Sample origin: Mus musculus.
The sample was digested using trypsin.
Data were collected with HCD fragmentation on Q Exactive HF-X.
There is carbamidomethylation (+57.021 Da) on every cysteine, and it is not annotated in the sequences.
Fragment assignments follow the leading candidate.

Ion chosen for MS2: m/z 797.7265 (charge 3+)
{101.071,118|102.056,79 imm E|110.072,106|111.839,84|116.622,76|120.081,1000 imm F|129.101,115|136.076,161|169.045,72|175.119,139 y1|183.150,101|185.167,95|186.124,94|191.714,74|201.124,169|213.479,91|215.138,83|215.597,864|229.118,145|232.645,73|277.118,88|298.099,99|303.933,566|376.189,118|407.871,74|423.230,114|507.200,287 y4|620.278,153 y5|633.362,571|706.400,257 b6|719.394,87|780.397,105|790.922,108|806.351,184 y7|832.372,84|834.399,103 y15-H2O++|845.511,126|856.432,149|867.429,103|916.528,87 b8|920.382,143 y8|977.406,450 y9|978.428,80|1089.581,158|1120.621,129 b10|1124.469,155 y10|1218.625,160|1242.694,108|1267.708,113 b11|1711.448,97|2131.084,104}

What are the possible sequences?
KFFPSVPLFGFFGNGEIGCDR
Estimated confidence: secure

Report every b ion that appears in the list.
b6, b8, b10 and b11.

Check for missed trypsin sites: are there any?
The chain stayed uncut after K1, which makes 1.